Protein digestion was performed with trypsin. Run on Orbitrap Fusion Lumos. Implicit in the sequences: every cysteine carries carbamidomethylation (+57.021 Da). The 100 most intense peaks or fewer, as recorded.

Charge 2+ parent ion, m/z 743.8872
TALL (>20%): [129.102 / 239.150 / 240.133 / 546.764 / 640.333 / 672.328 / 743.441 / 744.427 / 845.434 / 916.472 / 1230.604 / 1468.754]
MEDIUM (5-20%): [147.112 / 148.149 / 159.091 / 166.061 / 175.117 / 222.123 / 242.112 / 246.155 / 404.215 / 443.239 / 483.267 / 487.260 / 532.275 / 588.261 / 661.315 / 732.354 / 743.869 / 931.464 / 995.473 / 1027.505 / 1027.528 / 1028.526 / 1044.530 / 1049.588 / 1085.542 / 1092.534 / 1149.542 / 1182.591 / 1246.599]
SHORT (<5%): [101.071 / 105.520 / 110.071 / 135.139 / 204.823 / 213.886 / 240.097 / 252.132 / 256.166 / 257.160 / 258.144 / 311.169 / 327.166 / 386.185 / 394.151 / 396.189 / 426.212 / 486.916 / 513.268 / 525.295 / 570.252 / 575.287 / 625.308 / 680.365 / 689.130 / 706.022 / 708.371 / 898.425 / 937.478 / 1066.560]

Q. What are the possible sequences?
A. QKWQALAEQQEK - very high, 99%

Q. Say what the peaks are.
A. 101.071 (a1); 129.102 (y1-H2O); 147.112 (y1); 159.091 (imm(W)); 239.150 (b2-H2O); 240.133 (b2-NH3); 256.166 (ALA internal); 257.160 (b2); 258.144 (y2-H2O); 404.215 (y3); 426.212 (b3-NH3); 443.239 (b3); 532.275 (y4); 625.308 (b5-NH3); 661.315 (y5); 732.354 (y6); 845.434 (y7); 916.472 (y8); 937.478 (b8-H2O); 1027.505 (y9-NH3); 1044.530 (y9); 1230.604 (y10)

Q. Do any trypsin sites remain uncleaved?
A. 1: after K2.